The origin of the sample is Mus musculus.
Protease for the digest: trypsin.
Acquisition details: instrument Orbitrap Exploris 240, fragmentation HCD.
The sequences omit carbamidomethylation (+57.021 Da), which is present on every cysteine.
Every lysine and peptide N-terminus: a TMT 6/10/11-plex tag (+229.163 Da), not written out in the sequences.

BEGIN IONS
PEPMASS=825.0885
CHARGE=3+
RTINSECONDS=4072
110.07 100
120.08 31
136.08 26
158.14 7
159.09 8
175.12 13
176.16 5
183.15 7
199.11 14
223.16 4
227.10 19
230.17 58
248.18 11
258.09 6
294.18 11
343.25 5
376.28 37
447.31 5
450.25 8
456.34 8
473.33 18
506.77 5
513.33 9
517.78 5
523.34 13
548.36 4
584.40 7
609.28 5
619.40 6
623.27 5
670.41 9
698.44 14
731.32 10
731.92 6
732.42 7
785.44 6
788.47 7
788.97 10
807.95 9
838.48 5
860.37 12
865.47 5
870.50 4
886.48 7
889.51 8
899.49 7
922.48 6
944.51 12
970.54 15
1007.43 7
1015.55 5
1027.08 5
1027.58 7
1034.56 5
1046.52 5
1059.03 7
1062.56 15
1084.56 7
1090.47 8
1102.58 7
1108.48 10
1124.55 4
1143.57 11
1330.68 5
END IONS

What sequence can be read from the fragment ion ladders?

The precursor's neutral mass is 2472.244 Da, given m/z 825.0885 and charge 3+.

Take water plus a proton (19.018) as the start and read the y series from the C-terminus:
y1 376.28: +357.26 = K(+229.16)
y2 523.34: +147.06 = F
y3 670.41: +147.07 = F
y4 785.44: +115.03 = D
y5 886.48: +101.04 = T
y6 1046.52: +160.04 = C(+57.02)
y7 1143.57: +97.05 = P
End of the y ladder to MH+: 1329.68 = an unassigned stretch

b series, read from the N-terminus, beginning at a proton (1.007):
b1 343.25: +342.24 = L/I with the terminal +229.16
b2 456.34: +113.09 = L/I
b3 584.40: +128.06 = Q
b4 698.44: +114.04 = N
b6 944.51: +246.07 = a gap (could be D + M, in either order)
b7 1015.55: +71.04 = A
b8 1102.58: +87.03 = S
b10 1330.68: +228.10 = a gap (could be D + L/I, or E + V, or M + P, or N + N, in either order)

The steps fix LLQN[gap 246.07]AS[gap 228.10]PCTDFFK, where a mass stands for residues that they leave open. I and L are not distinguished.

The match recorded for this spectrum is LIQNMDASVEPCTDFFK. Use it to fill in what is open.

MD weighs 246.067, for the gap of 246.07.
VE weighs 228.111, for the gap of 228.10.
Total: 2472.243 Da calculated, 2472.244 Da from the precursor.

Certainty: near certain, 99%
Peak annotations:
ion	m/z
imm F	120.08
intact tag	230.17
b1	343.25
y1	376.28
b2	456.34
y2	523.34
b3	584.40
y3	670.41
b4	698.44
y4	785.44
y5	886.48
b6	944.51
b7	1015.55
y6	1046.52
b8-H2O	1084.56
b8	1102.58
y7	1143.57
b10	1330.68